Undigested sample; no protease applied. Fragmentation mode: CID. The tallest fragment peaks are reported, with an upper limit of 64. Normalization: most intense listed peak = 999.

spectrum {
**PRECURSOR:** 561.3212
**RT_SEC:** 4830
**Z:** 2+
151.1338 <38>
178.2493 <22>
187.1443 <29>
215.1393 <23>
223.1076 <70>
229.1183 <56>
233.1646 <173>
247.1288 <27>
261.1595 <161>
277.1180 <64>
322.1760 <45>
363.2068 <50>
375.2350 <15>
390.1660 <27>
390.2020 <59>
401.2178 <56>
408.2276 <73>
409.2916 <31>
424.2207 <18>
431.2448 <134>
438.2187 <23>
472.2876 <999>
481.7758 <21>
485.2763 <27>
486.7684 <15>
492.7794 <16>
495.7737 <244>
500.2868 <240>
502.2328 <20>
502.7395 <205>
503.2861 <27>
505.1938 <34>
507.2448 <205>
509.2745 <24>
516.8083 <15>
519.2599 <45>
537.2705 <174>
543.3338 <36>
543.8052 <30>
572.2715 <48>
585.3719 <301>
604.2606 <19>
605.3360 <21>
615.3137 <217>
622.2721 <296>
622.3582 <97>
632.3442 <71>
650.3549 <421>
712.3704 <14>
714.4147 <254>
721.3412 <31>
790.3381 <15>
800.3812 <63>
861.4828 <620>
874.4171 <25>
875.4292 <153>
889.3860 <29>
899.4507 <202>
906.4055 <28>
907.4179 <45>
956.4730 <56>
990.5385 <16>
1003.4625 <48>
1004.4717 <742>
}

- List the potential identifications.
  {"FLFELPSRL": 0.99}

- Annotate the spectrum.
  375.2350 = y3 | 472.2876 = y4 | 585.3719 = y5 | 714.4147 = y6 | 861.4828 = y7 | 431.2448 = y7++ | 261.1595 = b2 | 408.2276 = b3 | 537.2705 = b4 | 650.3549 = b5 | 990.5385 = b8 | 495.7737 = b8++ | 519.2599 = b4-H2O | 632.3442 = b5-H2O | 486.7684 = b8-H2O++ | 233.1646 = a2 | 509.2745 = a4 | 622.3582 = a5 | 277.1180 = internal FE | 390.2020 = internal LFE | 503.2861 = internal LFEL
Likely interfering peptide: TLWVDPYEV (2+, m/z 561.28): 215.1393 = b2 | 247.1288 = y2 | 401.2178 = b3 | 500.2868 = b4 | 507.2448 = y4 | 615.3137 = b5 | 622.2721 = y5 | 712.3704 = b6 | 721.3412 = y6 | 875.4292 = b7 | 907.4179 = y7 | 1004.4717 = b8